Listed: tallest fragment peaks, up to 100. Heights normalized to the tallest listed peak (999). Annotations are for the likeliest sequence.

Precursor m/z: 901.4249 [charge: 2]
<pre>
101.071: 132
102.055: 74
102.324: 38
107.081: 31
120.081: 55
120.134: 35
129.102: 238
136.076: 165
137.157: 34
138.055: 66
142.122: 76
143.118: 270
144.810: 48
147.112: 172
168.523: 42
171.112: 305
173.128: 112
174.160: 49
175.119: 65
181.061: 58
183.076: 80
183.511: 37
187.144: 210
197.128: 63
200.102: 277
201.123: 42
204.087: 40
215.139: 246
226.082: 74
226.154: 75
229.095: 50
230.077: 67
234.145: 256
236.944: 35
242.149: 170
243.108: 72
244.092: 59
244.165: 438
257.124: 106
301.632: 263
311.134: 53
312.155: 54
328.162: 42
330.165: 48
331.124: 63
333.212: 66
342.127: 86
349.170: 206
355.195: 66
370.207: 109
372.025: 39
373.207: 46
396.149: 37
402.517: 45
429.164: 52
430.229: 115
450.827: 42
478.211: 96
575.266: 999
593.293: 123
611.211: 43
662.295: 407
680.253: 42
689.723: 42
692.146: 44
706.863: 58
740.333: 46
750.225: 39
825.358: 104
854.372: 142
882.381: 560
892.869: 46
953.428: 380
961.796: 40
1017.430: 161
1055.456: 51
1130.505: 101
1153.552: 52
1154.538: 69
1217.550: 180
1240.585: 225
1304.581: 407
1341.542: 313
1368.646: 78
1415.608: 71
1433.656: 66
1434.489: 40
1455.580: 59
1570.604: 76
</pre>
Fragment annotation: 147.112 y1, 244.165 y2, 373.207 y3, 430.229 y4, 593.293 y5, 740.333 y6, 854.372 y7, 1017.430 y8, 1130.505 y9, 1217.550 y10, 1304.581 y11, 171.112 b2, 242.149 b3, 370.207 b4, 129.102 y1-H2O, 226.154 y2-H2O, 355.195 y3-H2O, 953.428 y8-CH4SO, 1153.552 y10-CH4SO, 1240.585 y11-CH4SO, 1368.646 y12-CH4SO, 1415.608 y12-NH3, 143.118 a2, 328.162 int AQQ, 101.071 imm(Q), 102.055 imm(E), 136.076 imm(Y)
Top candidate: GIAQQSSLYNM[Oxidation]YGEPK, 0.99
Modifications: oxidation on M11
Formula: C78H120N20O27S
Precursor mass error: -0.0 ppm
Intensity explained: 40%
Cleavages seen: 14 of 15
Order not shown by the fragments: G1-I2

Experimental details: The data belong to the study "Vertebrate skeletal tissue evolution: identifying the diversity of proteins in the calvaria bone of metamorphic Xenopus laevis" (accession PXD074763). The material is from Xenopus laevis. Stage NF60 calvaria cleaned with collagenase/trypsin and dried, chondroitinase-treated, then extracted sequentially with 4 M guanidine (E1) and 0.5 M EDTA (E2). SP3 cleanup and trypsin digestion, reversed-phase nanoLC on UltiMate 3000 with Q Exactive HF-X, HCD. Conditions of this sample: material: calvaria bone (frontoparietal); time: stage NF60 (metamorphic tadpole). Digested with trypsin. Acquired on Q Exactive HF-X. The peak lists were processed by MaxQuant, which moves fragments of known charge to their 1+ m/z.